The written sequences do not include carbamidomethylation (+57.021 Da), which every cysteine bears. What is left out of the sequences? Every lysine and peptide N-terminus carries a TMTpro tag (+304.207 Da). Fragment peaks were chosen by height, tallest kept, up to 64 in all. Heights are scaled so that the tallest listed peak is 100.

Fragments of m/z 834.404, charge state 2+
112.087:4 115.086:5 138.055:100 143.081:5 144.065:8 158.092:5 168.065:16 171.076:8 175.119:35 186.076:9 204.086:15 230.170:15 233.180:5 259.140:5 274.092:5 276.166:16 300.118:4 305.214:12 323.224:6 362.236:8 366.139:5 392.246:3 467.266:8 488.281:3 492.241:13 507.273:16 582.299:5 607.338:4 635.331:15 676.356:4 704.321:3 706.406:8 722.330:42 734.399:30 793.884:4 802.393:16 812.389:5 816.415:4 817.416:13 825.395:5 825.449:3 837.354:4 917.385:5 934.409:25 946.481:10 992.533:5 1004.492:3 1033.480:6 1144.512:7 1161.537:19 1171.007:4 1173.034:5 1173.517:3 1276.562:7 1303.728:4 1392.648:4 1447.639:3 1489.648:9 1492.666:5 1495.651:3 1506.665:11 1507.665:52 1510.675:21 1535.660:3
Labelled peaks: y1 175.119, y2 276.166, y4 492.241, y6 722.330, y7 837.354, y8 934.409, y9 1033.480, y10 1161.537, y11 1276.562, b1 392.246, b2 507.273, b3 635.331, b4 734.399, b6 946.481, b10 1392.648, y1-NH3 158.092, y2-NH3 259.140, y6-H2O 704.321, y8-NH3 917.385, y10-NH3 1144.512, a3 607.338, a4 706.406, prec-H2O++ 825.395, imm. R-NH3 112.087, whole tag 305.214
ID: SDQVPDTESETR
Confidence: 0.99
Chemical formula: C61[13C]7H111N17[15N]2O29
Explained intensity: 42%
Bond coverage: 9 of 11
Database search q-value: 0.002
From protein: Complement C3 (C3, P01024)
Protein's organism: Homo sapiens
Observed mass: 1666.793 Da
Peptide ends: one end was not made by the enzyme

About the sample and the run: Species sampled: Homo sapiens. Protein cleavage by trypsin. How were the spectra acquired? On Orbitrap Exploris 480, using HCD.